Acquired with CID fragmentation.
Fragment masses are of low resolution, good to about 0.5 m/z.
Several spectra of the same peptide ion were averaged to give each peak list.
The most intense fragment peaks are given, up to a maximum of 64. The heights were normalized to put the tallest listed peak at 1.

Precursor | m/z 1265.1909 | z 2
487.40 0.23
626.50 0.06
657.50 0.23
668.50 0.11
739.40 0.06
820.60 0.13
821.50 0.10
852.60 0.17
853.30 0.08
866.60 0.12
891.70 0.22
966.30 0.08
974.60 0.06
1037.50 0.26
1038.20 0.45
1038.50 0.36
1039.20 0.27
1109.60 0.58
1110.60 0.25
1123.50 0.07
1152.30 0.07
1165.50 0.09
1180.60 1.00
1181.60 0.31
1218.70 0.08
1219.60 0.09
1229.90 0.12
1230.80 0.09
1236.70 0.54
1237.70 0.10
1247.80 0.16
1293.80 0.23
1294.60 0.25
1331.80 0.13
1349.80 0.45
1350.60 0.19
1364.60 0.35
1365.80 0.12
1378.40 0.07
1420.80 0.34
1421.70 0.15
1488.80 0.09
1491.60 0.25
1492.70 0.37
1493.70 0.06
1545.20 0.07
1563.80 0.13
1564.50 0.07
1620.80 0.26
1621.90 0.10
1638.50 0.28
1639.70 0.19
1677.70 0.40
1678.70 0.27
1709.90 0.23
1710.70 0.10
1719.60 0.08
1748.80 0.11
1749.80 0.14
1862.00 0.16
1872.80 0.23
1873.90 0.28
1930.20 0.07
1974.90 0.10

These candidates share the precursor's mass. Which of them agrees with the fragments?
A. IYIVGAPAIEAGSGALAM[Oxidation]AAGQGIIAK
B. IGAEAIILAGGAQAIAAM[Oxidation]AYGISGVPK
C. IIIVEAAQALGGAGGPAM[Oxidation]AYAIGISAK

Answer: B (IGAEAIILAGGAQAIAAM[Oxidation]AYGISGVPK). The b and y ion matches total 1 for A, 29 for B and 2 for C.

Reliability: almost certain, 99%
Assignments: 487.40 (y5), 657.50 (y7), 820.60 (y8), 1038.20 (y10), 1109.60 (y11), 1180.60 (y12), 1293.80 (y13), 1364.60 (y14), 1492.70 (y15), 1563.80 (y16), 1620.80 (y17), 1677.70 (y18), 1748.80 (y19), 1862.00 (y20), 1974.90 (y21), 668.50 (b7), 852.60 (b9), 966.30 (b11), 1037.50 (b12), 1165.50 (b13), 1236.70 (b14), 1349.80 (b15), 1420.80 (b16), 1491.60 (b17), 1709.90 (b19), 1872.80 (b20), 1930.20 (b21), 1218.70 (b14-18), 1219.60 (b14-17), 1331.80 (b15-18), 891.70 (y9 or b10-18), 1110.60 (y11 13C), 1181.60 (y12 13C), 1237.70 (b14 13C), 1421.70 (b16 13C), 1493.70 (y15 13C), 1678.70 (y18 13C), 1749.80 (y19 13C), 1873.90 (b20 13C)